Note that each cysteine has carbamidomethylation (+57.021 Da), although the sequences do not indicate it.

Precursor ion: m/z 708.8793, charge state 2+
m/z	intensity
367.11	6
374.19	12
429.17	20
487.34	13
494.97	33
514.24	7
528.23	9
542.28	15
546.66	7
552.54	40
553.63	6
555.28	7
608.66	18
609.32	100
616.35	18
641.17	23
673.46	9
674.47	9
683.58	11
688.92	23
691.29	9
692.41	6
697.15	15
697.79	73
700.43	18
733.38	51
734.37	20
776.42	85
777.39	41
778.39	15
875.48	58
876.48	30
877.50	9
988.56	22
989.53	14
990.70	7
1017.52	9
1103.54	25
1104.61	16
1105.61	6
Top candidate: AEIDLVCELAKR - 99%
Chemical formula: C60H105N17O20S
Bonds covered: 9 of 11
Protein: Monofunctional C1-tetrahydrofolate synthase, mitochondrial (Mthfd1l, Q3V3R1)
Protein positions: 807-818
Residues the ladder does not order: A10-R12
Assigned peaks: 374.19 (y3), 429.17 (b4), 487.34 (y4), 494.97 (y8²⁺), 514.24 (a5), 542.28 (b5), 552.54 (y9²⁺), 609.32 (y10²⁺), 616.35 (y5), 673.46 (y11²⁺), 776.42 (y6), 777.39 (y6 isotope), 875.48 (y7), 876.48 (y7 isotope), 988.56 (y8), 989.53 (y8 isotope), 1103.54 (y9), 1104.61 (y9 isotope)

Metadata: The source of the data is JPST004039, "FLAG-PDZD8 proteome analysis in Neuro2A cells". The specimen is from Mus musculus. The sample: strain: Neuro2A; material: cells; extract: anti-FLAG immunoprecipitate. The digest was prepared with trypsin. MS instrument: LTQ Orbitrap. The fragment scans are low resolution (about ±0.5 m/z).